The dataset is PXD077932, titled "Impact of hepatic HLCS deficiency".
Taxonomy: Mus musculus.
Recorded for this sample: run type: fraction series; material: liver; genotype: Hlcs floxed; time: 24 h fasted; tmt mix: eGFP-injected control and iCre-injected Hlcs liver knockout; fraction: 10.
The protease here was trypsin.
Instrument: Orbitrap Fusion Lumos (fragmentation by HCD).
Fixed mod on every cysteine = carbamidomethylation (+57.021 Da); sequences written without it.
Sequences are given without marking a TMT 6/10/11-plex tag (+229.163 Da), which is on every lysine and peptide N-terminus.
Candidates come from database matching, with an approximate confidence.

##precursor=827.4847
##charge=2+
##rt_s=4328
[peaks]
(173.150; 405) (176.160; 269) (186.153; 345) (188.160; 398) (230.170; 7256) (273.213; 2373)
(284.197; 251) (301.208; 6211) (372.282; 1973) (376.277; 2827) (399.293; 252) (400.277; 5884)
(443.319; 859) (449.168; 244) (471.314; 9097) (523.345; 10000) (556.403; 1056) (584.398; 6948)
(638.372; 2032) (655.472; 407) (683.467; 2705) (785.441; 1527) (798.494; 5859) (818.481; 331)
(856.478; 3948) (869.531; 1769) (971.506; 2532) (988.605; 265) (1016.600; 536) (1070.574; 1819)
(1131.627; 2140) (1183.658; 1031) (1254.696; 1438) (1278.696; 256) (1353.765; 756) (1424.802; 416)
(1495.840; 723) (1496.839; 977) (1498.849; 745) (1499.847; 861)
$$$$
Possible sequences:
#1 AVALVDAFDFK (99%)
Modifications: only the fixed ones | Elemental formula: C73[13C]8H126N14[15N]2O20 | Calculated monoisotopic mass: 1652.9543 Da | Error: +0.3 ppm | Intensity explained: 94% | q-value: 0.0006 | Residues whose order the peaks leave open: none
Marked peaks: {"y1": 376.277, "y2": 523.345, "y3": 638.372, "y4": 785.441, "y5": 856.478, "y6": 971.506, "y7": 1070.574, "y8": 1183.658, "y9": 1254.696, "y10": 1353.765, "b1": 301.208, "b2": 400.277, "b3": 471.314, "b4": 584.398, "b5": 683.467, "b6": 798.494, "b7": 869.531, "b8": 1016.600, "b9": 1131.627, "b10": 1278.696, "a1": 273.213, "a2": 372.282, "a3": 443.319, "a4": 556.403, "a5": 655.472, "a8": 988.605, "precursor-H2O++": 818.481, "int VAL": 284.197, "int DAFD": 449.168, "tag ion": 230.170}